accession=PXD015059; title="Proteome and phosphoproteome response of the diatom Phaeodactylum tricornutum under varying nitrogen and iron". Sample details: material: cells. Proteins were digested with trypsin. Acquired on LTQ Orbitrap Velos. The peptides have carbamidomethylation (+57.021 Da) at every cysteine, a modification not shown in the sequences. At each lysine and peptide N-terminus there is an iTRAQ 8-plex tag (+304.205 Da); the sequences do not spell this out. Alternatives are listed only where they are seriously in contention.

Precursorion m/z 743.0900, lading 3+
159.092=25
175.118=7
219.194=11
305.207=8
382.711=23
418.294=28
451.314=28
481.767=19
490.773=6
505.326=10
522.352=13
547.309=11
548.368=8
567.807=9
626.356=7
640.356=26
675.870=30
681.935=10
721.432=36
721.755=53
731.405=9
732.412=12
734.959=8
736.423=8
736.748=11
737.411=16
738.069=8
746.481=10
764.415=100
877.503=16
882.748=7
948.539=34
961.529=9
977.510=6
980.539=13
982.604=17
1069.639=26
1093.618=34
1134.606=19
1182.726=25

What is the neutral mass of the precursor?
Mass (neutral) 2226.248 Da, computed as (m/z − 1.00728) × 3.

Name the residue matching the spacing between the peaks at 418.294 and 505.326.
The interval measures 87.032 and matches serine (S), residue mass 87.032.

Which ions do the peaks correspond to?
ion	m/z
y1 +R	175.118
y6	764.415
y6(2+)	382.711
y7 +L	877.503
y8 +A	948.539
y9 +W	1134.606
y9(2+)	567.807
b1 +L	418.294
b2 +S	505.326
b4 +LQ	746.481
b6 +SM[+15.9949]	980.539
b7 +L	1093.618
prec-NH3(3+)	737.411
Imm-W	159.092

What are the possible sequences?
1. LSLQSM[+15.9949]LWALPQQHVR, probability 90%

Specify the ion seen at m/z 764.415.
Peak at m/z 764.415, assigned y6: the last 6 residues (PQQHVR), charge 1+.

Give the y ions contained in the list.
y1, y6, y7, y8 and y9.

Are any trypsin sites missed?
Missed cleavages: none.

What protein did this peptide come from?
Translation initiation factor eIF2B subunit beta (PTTT1_LOCUS25330, A0A8J9SA42), residues 103 to 118.